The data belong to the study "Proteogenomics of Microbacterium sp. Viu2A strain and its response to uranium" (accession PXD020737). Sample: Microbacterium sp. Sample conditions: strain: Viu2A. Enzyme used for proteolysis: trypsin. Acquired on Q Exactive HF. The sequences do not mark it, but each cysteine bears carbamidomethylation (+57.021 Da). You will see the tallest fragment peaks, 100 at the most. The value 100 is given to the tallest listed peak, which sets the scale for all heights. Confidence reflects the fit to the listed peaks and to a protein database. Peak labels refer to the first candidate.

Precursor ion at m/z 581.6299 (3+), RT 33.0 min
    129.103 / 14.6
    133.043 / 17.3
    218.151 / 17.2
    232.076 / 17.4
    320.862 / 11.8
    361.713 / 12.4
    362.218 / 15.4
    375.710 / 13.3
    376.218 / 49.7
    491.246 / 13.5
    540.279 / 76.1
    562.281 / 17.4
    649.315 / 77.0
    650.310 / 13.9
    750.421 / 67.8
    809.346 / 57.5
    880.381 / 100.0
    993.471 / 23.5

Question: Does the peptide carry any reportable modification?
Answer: No, there is none to report.

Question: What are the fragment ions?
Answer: y2+ = 218.151, y4+ = 376.218, y5+ = 491.246, y6+ = 562.281, y7+ = 649.315, y8+ = 809.346, y9+ = 880.381, y10+ = 993.471, b5+ = 540.279, b7+ = 750.421, b7++ = 375.710, y1-H2O+ = 129.103, internal AC = 232.076, C(cam) immonium = 133.043

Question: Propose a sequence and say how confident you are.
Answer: APKDQPLIACSADGTAK
Confidence: confident

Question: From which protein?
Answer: Protein translocase subunit SecD (secD, A0ACD4BAY9, Microbacterium maritypicum), residues 200 to 216.

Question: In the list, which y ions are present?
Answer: y2, y4, y5, y6, y7, y8, y9 and y10.

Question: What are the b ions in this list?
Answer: b5 and b7.

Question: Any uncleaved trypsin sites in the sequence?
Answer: Count: 1. Location: after K3.